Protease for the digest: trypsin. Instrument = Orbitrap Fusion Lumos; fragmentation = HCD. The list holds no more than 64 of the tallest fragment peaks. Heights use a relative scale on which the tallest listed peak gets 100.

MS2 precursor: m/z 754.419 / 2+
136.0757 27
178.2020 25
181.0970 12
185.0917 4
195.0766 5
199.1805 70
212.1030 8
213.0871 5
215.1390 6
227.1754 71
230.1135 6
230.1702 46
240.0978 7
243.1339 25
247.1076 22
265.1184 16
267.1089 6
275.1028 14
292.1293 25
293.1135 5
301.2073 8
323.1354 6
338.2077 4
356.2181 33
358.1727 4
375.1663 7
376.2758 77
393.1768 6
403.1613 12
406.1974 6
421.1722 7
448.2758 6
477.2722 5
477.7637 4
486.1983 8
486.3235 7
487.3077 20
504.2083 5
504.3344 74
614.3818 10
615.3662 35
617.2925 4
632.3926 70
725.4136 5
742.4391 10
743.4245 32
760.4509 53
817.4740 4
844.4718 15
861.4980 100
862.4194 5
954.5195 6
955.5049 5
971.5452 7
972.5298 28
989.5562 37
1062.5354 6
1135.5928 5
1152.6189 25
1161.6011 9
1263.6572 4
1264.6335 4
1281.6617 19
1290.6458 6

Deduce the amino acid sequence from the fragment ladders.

With m/z 754.419 and charge 2+, the precursor has a neutral mass of 1506.823 Da.

Start at 19.018 (water plus a proton) and follow the y series from the C-terminus:
y1 376.2758: +357.2580 = K(+229.16)
y2 504.3344: +128.0586 = Q
y3 632.3926: +128.0582 = Q
y4 760.4509: +128.0583 = Q
y5 861.4980: +101.0471 = T
y6 989.5562: +128.0582 = Q
y7 1152.6189: +163.0627 = Y
y8 1281.6617: +129.0428 = E
Gap from the last y ion to MH+: 226.17 = perhaps L/I + L/I

b series (read from the N-terminus; start 1.007, a proton):
b2 227.1754: +226.1681 = perhaps L/I + L/I
b3 356.2181: +129.0427 = E

That gives [226.1681 Da]EYQTQQQK(tmt); these steps do not settle the rest.

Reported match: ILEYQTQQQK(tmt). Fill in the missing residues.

226.1681: IL, 226.168 by calculation
Peptide mass: 1506.824 Da (calculated).

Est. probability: 99%
Interpreted peaks:
376.2758  y1
504.3344  y2
632.3926  y3
760.4509  y4
861.4980  y5
989.5562  y6
1152.6189  y7
1281.6617  y8
227.1754  b2
356.2181  b3
486.3235  y2-H2O
487.3077  y2-NH3
614.3818  y3-H2O
615.3662  y3-NH3
742.4391  y4-H2O
743.4245  y4-NH3
844.4718  y5-NH3
971.5452  y6-H2O
972.5298  y6-NH3
1135.5928  y7-NH3
1263.6572  y8-H2O
1264.6335  y8-NH3
338.2077  b3-H2O
199.1805  a2
212.1030  int(QT-H2O)
215.1390  int(LE-CO)
230.1135  int(QT)
243.1339  int(LE)
265.1184  int(EY-CO)
275.1028  int(EY-H2O)
292.1293  int(YQ)
293.1135  int(EY)
358.1727  int(QTQ)
375.1663  int(YQT-H2O)
393.1768  int(YQT)
403.1613  int(EYQ-H2O)
406.1974  int(LEY)
421.1722  int(EYQ)
136.0757  imm(Y)
230.1702  intact tag